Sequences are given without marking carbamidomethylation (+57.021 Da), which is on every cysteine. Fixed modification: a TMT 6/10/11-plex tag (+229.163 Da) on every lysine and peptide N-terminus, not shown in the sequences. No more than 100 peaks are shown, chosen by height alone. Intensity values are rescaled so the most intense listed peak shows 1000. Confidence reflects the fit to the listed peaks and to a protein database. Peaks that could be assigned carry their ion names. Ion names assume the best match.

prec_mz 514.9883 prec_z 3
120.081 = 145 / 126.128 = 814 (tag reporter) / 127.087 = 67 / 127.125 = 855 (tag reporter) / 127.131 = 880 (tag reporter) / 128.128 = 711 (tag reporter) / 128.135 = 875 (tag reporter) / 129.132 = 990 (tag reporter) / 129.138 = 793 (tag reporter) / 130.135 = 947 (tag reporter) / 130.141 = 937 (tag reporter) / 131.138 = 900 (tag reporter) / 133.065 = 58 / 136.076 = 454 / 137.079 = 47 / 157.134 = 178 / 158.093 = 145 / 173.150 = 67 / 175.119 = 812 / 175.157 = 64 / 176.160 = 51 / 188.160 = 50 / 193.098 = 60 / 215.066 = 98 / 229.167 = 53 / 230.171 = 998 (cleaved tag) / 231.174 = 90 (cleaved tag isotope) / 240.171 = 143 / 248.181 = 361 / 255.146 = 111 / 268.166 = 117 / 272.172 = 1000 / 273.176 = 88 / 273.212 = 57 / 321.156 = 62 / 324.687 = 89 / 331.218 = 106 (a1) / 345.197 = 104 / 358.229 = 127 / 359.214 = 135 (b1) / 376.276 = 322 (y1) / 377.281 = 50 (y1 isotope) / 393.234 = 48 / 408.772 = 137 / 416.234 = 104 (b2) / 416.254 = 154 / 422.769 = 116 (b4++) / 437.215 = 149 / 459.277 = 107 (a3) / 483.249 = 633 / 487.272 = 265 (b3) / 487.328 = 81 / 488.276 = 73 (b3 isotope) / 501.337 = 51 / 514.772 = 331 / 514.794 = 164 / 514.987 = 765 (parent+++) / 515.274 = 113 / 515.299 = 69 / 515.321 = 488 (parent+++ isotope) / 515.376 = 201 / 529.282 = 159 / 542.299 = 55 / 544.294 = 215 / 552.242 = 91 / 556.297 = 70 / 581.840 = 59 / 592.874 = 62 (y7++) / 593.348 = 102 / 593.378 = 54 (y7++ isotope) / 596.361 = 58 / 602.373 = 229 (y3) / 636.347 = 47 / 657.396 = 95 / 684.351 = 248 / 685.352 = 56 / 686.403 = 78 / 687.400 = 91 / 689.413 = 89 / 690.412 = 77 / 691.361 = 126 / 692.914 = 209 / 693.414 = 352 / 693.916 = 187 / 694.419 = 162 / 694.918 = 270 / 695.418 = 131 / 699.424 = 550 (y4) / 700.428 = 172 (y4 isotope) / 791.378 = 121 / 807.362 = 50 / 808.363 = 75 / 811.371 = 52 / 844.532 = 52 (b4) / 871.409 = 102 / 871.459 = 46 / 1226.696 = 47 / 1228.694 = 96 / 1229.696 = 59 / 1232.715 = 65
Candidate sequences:
1) EGAKPPEK [0.99]
PTMs: only the fixed ones
Formula: C61[13C]12H122N13[15N]3O19
Cleavages seen: 6 of 7
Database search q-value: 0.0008
Protein match: Neurofilament heavy polypeptide (Nefh, P19246)
Protein positions: 819-826
Species: Mus musculus
Neutral mass: 1541.943 Da
Residues whose order the peaks leave open: P6-E7

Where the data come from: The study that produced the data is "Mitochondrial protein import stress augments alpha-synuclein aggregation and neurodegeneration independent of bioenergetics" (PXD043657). Origin (species): Mus musculus. Experimental condition: material: spinal cord, Triton X-100 insoluble fraction; extract: 0.5% Triton X-100 insoluble fraction. Digestion enzyme: trypsin. Spectra from Orbitrap Fusion Lumos.